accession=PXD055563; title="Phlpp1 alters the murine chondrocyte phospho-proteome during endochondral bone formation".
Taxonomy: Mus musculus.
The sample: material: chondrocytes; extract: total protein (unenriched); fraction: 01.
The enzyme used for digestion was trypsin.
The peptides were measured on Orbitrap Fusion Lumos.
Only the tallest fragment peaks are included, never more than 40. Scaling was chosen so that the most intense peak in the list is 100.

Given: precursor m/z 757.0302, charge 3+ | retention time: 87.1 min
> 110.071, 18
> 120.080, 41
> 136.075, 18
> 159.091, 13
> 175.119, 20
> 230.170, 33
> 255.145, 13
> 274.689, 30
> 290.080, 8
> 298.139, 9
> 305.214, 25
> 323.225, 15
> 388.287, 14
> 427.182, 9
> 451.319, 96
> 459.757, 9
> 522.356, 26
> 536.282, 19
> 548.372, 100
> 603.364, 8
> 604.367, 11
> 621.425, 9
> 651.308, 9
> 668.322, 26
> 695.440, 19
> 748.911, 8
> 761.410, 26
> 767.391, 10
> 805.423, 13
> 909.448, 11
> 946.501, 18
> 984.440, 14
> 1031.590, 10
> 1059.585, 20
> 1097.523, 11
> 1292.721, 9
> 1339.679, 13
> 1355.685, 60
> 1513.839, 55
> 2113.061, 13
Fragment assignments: 451.319 (y1 +K(+304.21)) | 548.372 (y2 +P) | 274.689 (y2²⁺) | 695.440 (y3 +F) | 984.440 (b9) | 298.139 (internal PAE) | 427.182 (internal PAEE) | 120.080 (immonium F) | 159.091 (immonium W) | 305.214 (tag ion)
Putative peptide: WNSPAEEGLSDC(+57.02)EVFPK(+304.21)
Confidence: 85%
PTMs: carbamidomethylation on C12 and a TMTpro tag on K17 | From protein: Heat shock 70 kDa protein 4 (Hspa4, Q61316) | Location: 406-422 | Observed mass: 2268.069 Da | Residues whose order the peaks leave open: W1-L9, S10-V14